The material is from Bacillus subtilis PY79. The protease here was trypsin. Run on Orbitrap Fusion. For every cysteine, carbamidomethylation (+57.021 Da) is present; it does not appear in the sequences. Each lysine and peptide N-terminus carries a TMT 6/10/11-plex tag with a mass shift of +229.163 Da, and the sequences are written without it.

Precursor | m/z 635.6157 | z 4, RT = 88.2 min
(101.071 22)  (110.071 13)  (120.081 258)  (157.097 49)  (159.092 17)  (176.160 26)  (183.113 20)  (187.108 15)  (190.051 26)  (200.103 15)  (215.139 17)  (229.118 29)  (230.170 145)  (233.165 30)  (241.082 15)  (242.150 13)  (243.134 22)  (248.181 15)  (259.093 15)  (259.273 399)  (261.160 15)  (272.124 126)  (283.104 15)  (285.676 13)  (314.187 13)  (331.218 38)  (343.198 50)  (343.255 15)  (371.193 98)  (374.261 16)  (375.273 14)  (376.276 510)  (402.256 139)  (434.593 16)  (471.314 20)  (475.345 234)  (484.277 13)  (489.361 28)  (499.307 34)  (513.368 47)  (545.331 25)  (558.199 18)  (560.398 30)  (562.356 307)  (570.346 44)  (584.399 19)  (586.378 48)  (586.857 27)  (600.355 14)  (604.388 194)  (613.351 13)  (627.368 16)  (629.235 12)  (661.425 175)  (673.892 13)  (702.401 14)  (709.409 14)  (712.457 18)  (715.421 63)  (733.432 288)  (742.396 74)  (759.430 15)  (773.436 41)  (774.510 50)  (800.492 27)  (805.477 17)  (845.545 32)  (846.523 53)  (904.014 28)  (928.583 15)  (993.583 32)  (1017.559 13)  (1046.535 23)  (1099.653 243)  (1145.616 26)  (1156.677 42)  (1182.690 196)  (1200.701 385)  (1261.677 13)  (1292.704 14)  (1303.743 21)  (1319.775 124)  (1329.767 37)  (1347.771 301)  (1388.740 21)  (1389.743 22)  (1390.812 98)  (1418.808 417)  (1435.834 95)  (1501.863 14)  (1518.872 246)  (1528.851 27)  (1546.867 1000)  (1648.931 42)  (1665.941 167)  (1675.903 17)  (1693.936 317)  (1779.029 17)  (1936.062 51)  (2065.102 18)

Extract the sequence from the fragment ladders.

Taking the precursor at m/z 635.6157 with its charge of 4+, we get a neutral mass of 2538.434 Da.

y series, read from the C-terminus, beginning at water plus a proton (19.018):
y1 376.276: +357.258 = K(+229.16)
y2 475.345: +99.069 = V
y3 604.388: +129.043 = E
y4 733.432: +129.044 = E
y5 846.523: +113.091 = L/I
y6 993.583: +147.060 = F
MH+ - last y ion: 1545.86 = residues left unassigned

Series: b; read from: N-terminus; start: a proton (1.007):
b1 331.218: +330.211 = T with the terminal +229.16
b2 402.256: +71.038 = A
b3 499.307: +97.051 = P
b4 570.346: +71.039 = A
b5 627.368: +57.022 = G
b6 742.396: +115.028 = D
b7 1099.653: +357.257 = K(+229.16)
b8 1200.701: +101.048 = T
b9 1347.771: +147.070 = F
b10 1418.808: +71.037 = A
b11 1546.867: +128.059 = Q
b12 1693.936: +147.069 = F
b14 1936.062: +242.126 = a gap consistent with E + L/I
b15 2065.102: +129.040 = E
Difference between MH+ less water and the last b ion: 456.33 = a gap consistent with K(+229.16) + V

Record: peptide TAPAGDKTFAQFLEEVK, matched; mass 2538.430 Da, calculated. The steps do not tell L from I, so the letters chosen there are not shown by the ladders.

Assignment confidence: confident, 99%
Peak labels: Imm-Q 101.071 | Imm-F 120.081 | int(AQ) 200.103 | int(LE-28) 215.139 | int(EV) 229.118 | whole tag 230.170 | int(FL-28) 233.165 | int(EE-18) 241.082 | int(LE) 243.134 | int(EE) 259.093 | int(FL) 261.160 | b_1 331.218 | a_2 374.261 | y_1 376.276 | b_2 402.256 | a_3 471.314 | y_2 475.345 | b_3 499.307 | b_4 570.346 | y_3-18 586.378 | y_3 604.388 | b_5 627.368 | y_4-18 715.421 | y_4 733.432 | b_6 742.396 | y_5 846.523 | b_13(2+) 904.014 | y_6 993.583 | b_7 1099.653 | b_8-18 1182.690 | b_8 1200.701 | a_9 1319.775 | b_9-18 1329.767 | b_9 1347.771 | a_10 1390.812 | b_10 1418.808 | a_11 1518.872 | b_11-18 1528.851 | b_11 1546.867 | a_12 1665.941 | b_12 1693.936 | b_14 1936.062 | b_15 2065.102